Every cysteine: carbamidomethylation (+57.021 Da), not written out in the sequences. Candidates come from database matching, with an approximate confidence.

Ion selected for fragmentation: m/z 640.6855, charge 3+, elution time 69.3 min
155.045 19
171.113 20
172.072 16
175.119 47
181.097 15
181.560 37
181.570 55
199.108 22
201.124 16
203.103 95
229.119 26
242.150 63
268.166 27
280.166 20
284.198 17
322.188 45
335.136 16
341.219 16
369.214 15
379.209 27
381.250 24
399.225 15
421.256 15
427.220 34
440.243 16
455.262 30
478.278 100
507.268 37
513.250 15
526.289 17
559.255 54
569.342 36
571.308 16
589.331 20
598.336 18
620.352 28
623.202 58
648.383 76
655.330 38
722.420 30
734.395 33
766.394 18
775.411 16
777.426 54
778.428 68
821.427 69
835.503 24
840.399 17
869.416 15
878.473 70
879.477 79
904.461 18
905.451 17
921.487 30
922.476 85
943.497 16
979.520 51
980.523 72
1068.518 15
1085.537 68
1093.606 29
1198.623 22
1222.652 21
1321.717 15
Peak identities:
175.12  y1 +R
322.19  y2 +F
379.21  y3 +G
507.27  y4 +Q
620.35  y5 +L
734.40  y6 +N
821.43  y7 +S
922.48  y8 +T
1085.54  y9 +Y
1198.62  y10 +L
242.15  b2 +LQ
341.22  b3 +V
455.26  b4 +N
722.42  b6 +PK(ac)
835.50  b7 +L
904.46  y8-H2O
905.45  y8-NH3
1068.52  y9-NH3
381.25  internal PK(ac)L
Likeliest peptide: LQVNPK(ac)LYTSNLQGFR [very strong, 99%]
Error: +4.3 ppm
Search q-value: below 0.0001
Measured neutral mass: 1919.035 Da
Residues whose order the peaks leave open: L1-Q2, P5-K6

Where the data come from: The biological source of the sample is Saccharomyces cerevisiae. Recorded for this sample: material: cells; medium: medium lacking leucine and uracil. Cleaved with trypsin. Recorded with HCD fragmentation (instrument: Orbitrap Eclipse).